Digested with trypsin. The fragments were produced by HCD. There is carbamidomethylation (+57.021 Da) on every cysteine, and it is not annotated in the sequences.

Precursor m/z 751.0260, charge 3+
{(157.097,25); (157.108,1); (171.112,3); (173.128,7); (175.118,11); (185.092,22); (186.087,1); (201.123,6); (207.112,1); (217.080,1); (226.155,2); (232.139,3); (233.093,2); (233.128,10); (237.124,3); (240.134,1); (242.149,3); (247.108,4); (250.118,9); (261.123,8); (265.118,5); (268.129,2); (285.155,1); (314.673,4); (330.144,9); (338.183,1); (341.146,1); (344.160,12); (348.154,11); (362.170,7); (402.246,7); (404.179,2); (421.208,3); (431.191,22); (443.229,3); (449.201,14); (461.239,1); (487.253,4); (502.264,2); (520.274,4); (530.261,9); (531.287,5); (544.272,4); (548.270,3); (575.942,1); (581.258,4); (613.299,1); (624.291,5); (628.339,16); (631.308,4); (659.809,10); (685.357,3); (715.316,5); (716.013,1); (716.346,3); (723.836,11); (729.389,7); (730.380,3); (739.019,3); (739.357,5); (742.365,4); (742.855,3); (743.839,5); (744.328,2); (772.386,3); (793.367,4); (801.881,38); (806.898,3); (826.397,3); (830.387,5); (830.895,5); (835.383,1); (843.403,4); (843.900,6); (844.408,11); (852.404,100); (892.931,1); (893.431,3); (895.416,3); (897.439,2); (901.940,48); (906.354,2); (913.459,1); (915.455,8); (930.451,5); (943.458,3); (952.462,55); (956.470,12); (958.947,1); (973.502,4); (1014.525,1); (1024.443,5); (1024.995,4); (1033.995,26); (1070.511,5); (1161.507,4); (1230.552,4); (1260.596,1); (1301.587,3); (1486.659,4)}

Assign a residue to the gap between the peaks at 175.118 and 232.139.
Observed difference: 57.021. Matching residue: glycine (G). Residue mass: 57.021.

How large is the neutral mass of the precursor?
The value is 2250.056 Da, the product of (m/z − 1.00728) and 3.

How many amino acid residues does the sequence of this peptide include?
21 amino acid residues.

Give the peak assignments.
a(2) = 157.097 | y(1)-H2O = 157.108 | AV internal = 171.112 | TV-CO internal = 173.128 | y(1) = 175.118 | b(2) = 185.092 | GQ internal = 186.087 | TV internal = 201.123 | y(2) = 232.139 | PY-CO internal = 233.128 | YT-CO internal = 237.124 | YT-H2O internal = 247.108 | PY internal = 261.123 | YT internal = 265.118 | VGQ internal = 285.155 | b(3)-H2O = 330.144 | PYT-H2O internal = 344.160 | b(3) = 348.154 | PYT internal = 362.170 | y(4) = 402.246 | a(4) = 421.208 | b(4)-H2O = 431.191 | b(4) = 449.201 | PYTV internal = 461.239 | y(9)(2+) = 487.253 | a(5) = 520.274 | b(5)-H2O = 530.261 | y(10)(2+) = 544.272 | b(5) = 548.270 | y(11)(2+) = 624.291 | b(6)-H2O = 631.308 | y(12)(2+) = 659.809 | y(13)-NH3(2+) = 715.316 | y(13)(2+) = 723.836 | b(7)-H2O = 730.380 | y(14)-NH3(2+) = 743.839 | y(7)-NH3 = 772.386 | y(15)-NH3(2+) = 793.367 | y(15)(2+) = 801.881 | y(16)-H2O(2+) = 843.403 | y(16)-H2O(2+) M+1 = 843.900 | y(16)-H2O(2+) M+2 = 844.408 | y(16)(2+) = 852.404 | y(17)-H2O(2+) = 892.931 | y(17)-NH3(2+) = 893.431 | y(17)(2+) = 901.940 | b(9)-H2O = 915.455 | y(18)-H2O(2+) = 943.458 | y(18)(2+) = 952.462 | y(9)-NH3 = 956.470 | y(9) = 973.502 | y(19)-H2O(2+) = 1024.995 | y(19)(2+) = 1033.995 | y(10)-NH3 = 1070.511 | y(11)-NH3 = 1230.552 | y(12)-NH3 = 1301.587 | y(14)-NH3 = 1486.659

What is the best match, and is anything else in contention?
1. SPYTVTVGQACNPSACRAVGR | 99%

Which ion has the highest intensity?
m/z: 852.404 | Ion: y(16)(2+) | Description: the last 16 residues (TVGQACNPSACRAVGR), charge 2+

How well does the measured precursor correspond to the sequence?
The theoretical value, m/z 751.0284, yields a relative error of -3.2 ppm.